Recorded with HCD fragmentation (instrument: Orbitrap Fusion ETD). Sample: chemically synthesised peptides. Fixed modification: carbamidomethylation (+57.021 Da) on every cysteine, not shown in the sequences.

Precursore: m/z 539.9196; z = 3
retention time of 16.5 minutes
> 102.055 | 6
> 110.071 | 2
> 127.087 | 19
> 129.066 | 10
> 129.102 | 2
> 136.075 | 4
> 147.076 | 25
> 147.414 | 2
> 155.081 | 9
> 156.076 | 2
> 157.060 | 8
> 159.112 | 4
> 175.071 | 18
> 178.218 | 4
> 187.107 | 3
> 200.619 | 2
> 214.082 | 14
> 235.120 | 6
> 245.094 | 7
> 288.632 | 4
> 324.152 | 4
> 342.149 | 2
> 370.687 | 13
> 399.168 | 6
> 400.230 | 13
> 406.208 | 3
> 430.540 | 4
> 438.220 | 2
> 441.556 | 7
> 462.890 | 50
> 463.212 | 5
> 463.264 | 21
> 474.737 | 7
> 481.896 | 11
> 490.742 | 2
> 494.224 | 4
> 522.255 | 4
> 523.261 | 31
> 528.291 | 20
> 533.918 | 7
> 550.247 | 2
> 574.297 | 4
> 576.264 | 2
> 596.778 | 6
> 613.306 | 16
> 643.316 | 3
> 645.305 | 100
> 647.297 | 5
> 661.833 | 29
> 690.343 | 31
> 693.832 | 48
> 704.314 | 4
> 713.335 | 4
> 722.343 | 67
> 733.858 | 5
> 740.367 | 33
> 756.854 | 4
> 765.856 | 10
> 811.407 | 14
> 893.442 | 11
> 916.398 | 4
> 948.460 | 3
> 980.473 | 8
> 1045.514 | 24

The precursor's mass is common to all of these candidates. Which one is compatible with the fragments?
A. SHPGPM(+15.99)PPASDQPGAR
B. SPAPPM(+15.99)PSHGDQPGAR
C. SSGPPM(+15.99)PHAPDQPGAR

SSGPPM(+15.99)PHAPDQPGAR, choice C. How many b and y ions does each candidate match? 6 for A, 6 for B and 17 for C.

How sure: almost certain, 99%
Peak identities:
immonium H 110.071
internal-GP-CO 127.087
internal-GA 129.066
a(2) 147.076
internal-GP 155.081
b(2)-H2O 157.060
b(2) 175.071
y(4)++ 200.619
b(3)-H2O 214.082
internal-PH 235.120
internal-PM(+15.99) 245.094
internal-PPM(+15.99) 342.149
y(7)++ 370.687
internal-GPPM(+15.99) 399.168
y(4) 400.230
y(8)++ 406.208
y(13)+++ 462.890
y(9)++ 474.737
y(14)+++ 481.896
y(10)++ 523.261
y(5) 528.291
precursor-H2O+++ 533.918
internal-PM(+15.99)PHA 550.247
internal-PPM(+15.99)PH 576.264
y(11)++ 596.778
y(12)-CH4SO++ 613.306
y(6) 643.316
y(12)++ 645.305
internal-PPM(+15.99)PHA 647.297
y(13)-CH4SO++ 661.833
y(13)++ 693.832
y(15)-CH4SO++ 733.858
y(7) 740.367
y(15)-H2O++ 756.854
y(15)++ 765.856
y(8) 811.407
y(9) 948.460
y(10) 1045.514